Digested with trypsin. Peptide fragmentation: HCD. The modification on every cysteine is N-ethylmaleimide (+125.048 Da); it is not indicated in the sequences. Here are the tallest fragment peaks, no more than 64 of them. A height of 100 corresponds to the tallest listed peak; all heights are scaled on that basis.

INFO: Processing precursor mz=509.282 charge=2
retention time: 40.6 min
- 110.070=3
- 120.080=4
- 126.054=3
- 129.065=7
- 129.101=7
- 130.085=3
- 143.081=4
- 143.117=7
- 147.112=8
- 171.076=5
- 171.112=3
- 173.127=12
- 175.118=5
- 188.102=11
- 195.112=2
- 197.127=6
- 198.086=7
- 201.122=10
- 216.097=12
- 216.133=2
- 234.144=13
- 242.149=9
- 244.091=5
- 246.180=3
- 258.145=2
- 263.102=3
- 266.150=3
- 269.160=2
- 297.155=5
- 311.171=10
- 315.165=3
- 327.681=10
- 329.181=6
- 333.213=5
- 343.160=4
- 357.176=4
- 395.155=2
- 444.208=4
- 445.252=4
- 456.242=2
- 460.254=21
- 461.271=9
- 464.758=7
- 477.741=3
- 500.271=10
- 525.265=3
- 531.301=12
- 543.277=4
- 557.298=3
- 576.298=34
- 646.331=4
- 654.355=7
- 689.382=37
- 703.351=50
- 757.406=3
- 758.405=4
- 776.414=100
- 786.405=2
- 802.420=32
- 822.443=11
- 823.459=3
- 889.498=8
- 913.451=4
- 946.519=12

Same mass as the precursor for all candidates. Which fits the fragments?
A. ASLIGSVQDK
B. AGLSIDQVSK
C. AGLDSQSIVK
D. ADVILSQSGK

Candidate B. Matches (b and y ions) = 3 for A, 13 for B, 10 for C and 2 for D.

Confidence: firm
Peak identities:
* 776.414 = y7
* 689.382 = y6
* 576.298 = y5
* 234.144 = y2
* 173.127 = internal-LS-CO
* 946.519 = y9
* 201.122 = internal-LS
* 500.271 = precursor-H2O^2
* 311.171 = b4-H2O
* 242.149 = b3
* 461.271 = y4
* 147.112 = y1
* 889.498 = y8
* 143.117 = internal-GL-CO
* 464.758 = y9-H2O^2
* 129.101 = y1-H2O
* 129.065 = b2
* 329.181 = b4
* 333.213 = y3
* 244.091 = internal-DQ
* 758.405 = y7-H2O
* 445.252 = y8^2
* 444.208 = internal-SIDQ
* 343.160 = internal-DQV
* 357.176 = internal-IDQ
* 130.085 = y1-NH3
* 171.112 = internal-GL
* 258.145 = internal-GLS
* 216.133 = y2-H2O
* 456.242 = internal-IDQV
Probable second peptide in the scan: NTVGDAVWR (2+, m/z 509.26): y1 175.118, b2 216.097, b3 315.165, y4 531.301, y5 646.331, y6 703.351, y7 802.420